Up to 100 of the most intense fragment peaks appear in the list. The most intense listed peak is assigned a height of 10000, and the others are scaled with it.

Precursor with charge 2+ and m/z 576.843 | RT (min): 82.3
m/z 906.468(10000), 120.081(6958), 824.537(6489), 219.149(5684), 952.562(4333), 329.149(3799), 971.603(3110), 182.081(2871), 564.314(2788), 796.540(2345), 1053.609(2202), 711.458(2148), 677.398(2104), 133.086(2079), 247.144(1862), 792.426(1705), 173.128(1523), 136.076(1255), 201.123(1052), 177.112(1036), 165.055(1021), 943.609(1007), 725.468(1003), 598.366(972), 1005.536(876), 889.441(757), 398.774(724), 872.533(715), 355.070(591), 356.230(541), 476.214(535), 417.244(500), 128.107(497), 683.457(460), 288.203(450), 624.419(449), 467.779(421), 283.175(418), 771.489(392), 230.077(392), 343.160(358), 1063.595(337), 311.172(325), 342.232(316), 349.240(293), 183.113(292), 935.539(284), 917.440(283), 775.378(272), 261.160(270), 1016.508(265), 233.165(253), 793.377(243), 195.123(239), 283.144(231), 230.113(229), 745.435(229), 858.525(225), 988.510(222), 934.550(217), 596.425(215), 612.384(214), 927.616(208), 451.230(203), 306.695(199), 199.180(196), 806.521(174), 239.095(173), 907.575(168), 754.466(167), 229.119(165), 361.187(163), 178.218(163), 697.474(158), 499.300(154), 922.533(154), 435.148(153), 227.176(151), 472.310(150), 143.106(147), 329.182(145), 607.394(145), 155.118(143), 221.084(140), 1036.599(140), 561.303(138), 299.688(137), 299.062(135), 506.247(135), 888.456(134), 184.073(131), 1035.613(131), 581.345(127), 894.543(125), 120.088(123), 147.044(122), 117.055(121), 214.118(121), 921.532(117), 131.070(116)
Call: VTQLRLIFY (prob. 0.99)
Mods: none
Formula: C56H89N13O13
Monoisotopic mass: 1151.6703 Da
Intensity explained: 49%
Backbone bonds with an ion: 7 of 8
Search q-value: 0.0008
From protein: Large neutral amino acids transporter small subunit 4 (SLC43A2, Q8N370)
Residues: 333-341
Organism: Homo sapiens
Residues whose order the peaks leave open: L4-R5
Fragment annotation:
182.081: y1
329.149: y2
952.562: y7
1053.609: y8
201.123: b2
329.182: b3
598.366: b5
299.688: b5(2+)
711.458: b6
356.230: b6(2+)
824.537: b7
971.603: b8
935.539: y7-NH3
183.113: b2-H2O
311.172: b3-H2O
581.345: b5-NH3
806.521: b7-H2O
173.128: a2
683.457: a6
796.540: a7
943.609: a8
199.180: internal LI-CO
227.176: internal LI
230.113: internal TQ
233.165: internal IF-CO
261.160: internal IF
499.300: internal TQLR
120.081: F immonium
136.076: Y immonium
Apparently also in the isolation window: FVNDIFERI/2 at m/z 576.81, with b2 247.144, y2 288.203, b3 361.187, y3 417.244, b4 476.214, y4 564.314, y5 677.398, y6 792.426, y7 906.468, y8 1005.536

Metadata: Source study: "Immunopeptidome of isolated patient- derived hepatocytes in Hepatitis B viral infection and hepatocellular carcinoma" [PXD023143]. The biological source of the sample is Homo sapiens. Protease: none. Acquisition: HCD on Orbitrap Fusion Lumos.